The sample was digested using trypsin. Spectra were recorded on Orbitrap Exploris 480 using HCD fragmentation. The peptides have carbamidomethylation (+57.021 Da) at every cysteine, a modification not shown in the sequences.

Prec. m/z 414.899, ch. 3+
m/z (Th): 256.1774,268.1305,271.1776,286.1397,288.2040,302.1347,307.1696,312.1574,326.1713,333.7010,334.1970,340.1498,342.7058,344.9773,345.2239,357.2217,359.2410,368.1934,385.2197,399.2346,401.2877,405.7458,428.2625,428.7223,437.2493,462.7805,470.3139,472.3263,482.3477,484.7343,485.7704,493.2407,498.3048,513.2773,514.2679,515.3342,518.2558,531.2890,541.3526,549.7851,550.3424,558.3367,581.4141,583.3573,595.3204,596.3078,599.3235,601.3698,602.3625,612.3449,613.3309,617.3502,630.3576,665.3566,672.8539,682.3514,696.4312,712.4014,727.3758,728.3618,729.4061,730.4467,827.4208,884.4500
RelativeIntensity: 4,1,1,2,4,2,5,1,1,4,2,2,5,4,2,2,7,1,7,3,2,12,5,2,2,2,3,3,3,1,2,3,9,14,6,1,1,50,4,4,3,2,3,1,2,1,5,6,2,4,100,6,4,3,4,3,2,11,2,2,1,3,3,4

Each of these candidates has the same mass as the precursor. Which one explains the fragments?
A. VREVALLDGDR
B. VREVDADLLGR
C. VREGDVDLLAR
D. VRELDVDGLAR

D

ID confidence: 98%
Peaks accounted for:
359.2410 → y3+
531.2890 → y5+
630.3576 → y6+
256.1774 → b2+
385.2197 → b3+
498.3048 → b4+
613.3309 → b5+
307.1696 → b5++
712.4014 → b6+
827.4208 → b7+
884.4500 → b8+
399.2346 → y4-NH3+
513.2773 → y5-H2O+
514.2679 → y5-NH3+
612.3449 → y6-H2O+
727.3758 → y7-H2O+
728.3618 → y7-NH3+
368.1934 → b3-NH3+
595.3204 → b5-H2O+
596.3078 → b5-NH3+
357.2217 → a3+
286.1397 → int. DGL